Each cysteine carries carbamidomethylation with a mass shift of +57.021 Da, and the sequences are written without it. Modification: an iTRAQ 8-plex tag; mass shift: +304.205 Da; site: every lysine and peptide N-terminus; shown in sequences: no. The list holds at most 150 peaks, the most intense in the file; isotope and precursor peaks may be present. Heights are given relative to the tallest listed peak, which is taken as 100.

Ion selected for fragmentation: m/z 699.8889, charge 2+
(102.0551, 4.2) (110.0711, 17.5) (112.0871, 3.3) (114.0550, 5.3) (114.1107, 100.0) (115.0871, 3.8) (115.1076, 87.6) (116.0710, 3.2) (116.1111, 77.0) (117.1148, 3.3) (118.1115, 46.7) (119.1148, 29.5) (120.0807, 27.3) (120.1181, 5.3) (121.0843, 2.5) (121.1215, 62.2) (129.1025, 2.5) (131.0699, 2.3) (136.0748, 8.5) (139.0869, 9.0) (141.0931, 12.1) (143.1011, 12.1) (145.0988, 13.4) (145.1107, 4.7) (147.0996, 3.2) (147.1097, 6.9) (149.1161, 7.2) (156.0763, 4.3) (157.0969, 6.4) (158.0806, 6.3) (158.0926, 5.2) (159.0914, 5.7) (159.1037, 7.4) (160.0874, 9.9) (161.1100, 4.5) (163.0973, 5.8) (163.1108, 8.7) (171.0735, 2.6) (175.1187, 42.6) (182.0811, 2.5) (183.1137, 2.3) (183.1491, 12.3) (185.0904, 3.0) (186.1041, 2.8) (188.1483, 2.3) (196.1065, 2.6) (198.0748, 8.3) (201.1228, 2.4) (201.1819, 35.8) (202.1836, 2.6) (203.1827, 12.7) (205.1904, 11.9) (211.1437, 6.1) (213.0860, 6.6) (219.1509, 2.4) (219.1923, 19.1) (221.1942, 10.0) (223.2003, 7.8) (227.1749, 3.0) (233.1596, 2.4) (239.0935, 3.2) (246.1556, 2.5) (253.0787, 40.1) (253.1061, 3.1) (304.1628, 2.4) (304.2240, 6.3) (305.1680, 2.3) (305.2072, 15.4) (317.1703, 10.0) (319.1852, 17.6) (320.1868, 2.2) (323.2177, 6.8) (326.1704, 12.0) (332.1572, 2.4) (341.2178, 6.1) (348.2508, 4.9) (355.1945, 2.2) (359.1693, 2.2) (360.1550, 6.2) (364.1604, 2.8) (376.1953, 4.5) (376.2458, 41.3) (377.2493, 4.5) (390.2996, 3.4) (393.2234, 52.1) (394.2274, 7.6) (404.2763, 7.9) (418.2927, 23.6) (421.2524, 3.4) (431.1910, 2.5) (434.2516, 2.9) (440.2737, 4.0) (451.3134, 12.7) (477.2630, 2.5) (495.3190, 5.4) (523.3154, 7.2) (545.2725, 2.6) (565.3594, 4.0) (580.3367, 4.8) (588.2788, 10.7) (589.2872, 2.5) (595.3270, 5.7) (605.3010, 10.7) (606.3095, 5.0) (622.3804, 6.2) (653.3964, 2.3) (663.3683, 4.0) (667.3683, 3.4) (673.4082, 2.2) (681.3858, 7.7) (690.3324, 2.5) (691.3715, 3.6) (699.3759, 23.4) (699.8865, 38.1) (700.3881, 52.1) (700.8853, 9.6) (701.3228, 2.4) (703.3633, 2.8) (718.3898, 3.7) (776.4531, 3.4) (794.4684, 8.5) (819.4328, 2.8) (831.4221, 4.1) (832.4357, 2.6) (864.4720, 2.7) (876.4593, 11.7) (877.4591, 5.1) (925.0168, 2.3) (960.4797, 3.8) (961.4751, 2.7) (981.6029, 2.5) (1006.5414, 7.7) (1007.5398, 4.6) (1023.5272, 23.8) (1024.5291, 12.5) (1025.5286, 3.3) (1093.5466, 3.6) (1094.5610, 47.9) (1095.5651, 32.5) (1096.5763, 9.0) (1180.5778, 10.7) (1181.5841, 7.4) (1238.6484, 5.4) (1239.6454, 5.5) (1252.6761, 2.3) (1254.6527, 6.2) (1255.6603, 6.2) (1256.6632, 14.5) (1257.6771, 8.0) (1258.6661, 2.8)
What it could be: {"AFGTLPDFAR": "99%"}
Mods: only the fixed ones; Calculated monoisotopic mass: 1397.7610 Da; Mass error: +1.6 ppm; Share of listed intensity explained: 52%; Cleavages seen: 8 of 9; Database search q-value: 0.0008; Measured neutral mass: 1397.763 Da
Labelled peaks:
- 114.11: reporter
- 115.11: reporter
- 116.11: reporter
- 121.12: reporter
- 393.22: y3
- 700.39: parent²⁺ iso1
- 118.11: reporter
- 175.12: y1
- 376.25: b1
- 699.89: parent²⁺
- 119.11: reporter
- 1023.53: y9
- 1024.53: y9 iso1
- 326.17: LPD internal
- 876.46: y8
- 588.28: y5-NH3
- 605.30: y5
- 700.89: parent²⁺ iso2
- 794.47: b5
- 1006.54: b7
- 681.39: b4
- 394.23: y3 iso1
- 523.32: b2
- 360.16: PDF internal
- 495.32: a2
- 120.12: reporter
- 158.09: y1-NH3
- 877.46: y8 iso1
- 606.31: y5 iso1
- 348.25: a1
- 580.34: b3
- 1007.54: b7 iso1
- 377.25: b1 iso1
- 376.20: y3-NH3
- 663.37: b4-H2O
- 718.39: y6
- 691.37: parent-NH3²⁺
- 776.45: b5-H2O
- 1025.53: y9 iso2
- 112.09: R-NH3 immonium
- 117.11: reporter
- 819.43: y7
- 431.19: PDFA internal
- 589.29: y5-NH3 iso1
- 246.16: y2

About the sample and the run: Derived from Penaeus vannamei. Experimental condition: material: hepatopancreas; treatment: white spot syndrome virus infection; time: 12 h post infection. The digesting enzyme was trypsin. Acquisition was done on Q Exactive HF.